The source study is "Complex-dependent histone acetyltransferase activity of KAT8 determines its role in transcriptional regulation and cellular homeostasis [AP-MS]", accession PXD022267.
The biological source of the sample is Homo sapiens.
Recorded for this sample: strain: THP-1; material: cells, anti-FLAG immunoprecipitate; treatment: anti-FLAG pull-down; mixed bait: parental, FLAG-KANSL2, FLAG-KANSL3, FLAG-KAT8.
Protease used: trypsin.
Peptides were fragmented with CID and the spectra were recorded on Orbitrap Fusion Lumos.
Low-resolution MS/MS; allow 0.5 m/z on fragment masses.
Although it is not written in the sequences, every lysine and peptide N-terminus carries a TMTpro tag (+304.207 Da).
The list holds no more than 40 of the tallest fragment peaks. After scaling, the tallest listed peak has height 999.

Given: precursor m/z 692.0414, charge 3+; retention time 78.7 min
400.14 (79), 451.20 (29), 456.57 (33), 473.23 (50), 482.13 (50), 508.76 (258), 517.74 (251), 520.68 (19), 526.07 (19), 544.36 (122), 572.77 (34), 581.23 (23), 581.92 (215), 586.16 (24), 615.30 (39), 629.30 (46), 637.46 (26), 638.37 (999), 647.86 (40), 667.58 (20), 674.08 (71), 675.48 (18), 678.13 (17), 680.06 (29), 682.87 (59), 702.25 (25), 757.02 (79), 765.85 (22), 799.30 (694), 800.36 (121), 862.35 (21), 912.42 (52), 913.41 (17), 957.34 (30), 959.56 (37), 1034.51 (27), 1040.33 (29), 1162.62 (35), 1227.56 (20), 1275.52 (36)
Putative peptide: VSLEETAQLPSAPQGSR
Match confidence: 0.90
Competing matches: nothing close
PTMs: only the fixed ones
Theoretical neutral mass: 2073.1027 Da
Error: -0.2 ppm
Protein: Partner of Y14 and mago (PYM1, Q9BRP8)
Position in protein: 116-132
Species: Homo sapiens
Precursor neutral mass: 2073.102 Da
Order taken from the database: V1-E5, T6-A7, P13-R17
Matched peaks:
400.14 y8++
456.57 y9++
473.23 b2-H2O
508.76 b7-H2O++
517.74 b7++
544.36 y5
572.77 b8-H2O++
581.92 b8++
615.30 y6
629.30 b9-H2O++
638.37 b9++
702.25 y7
757.02 b12-H2O++
765.85 b12++
799.30 y8
800.36 y8 iso1
862.35 b5
912.42 y9
913.41 y9 iso1
1034.51 b7
1040.33 y10
1162.62 b8
1275.52 b9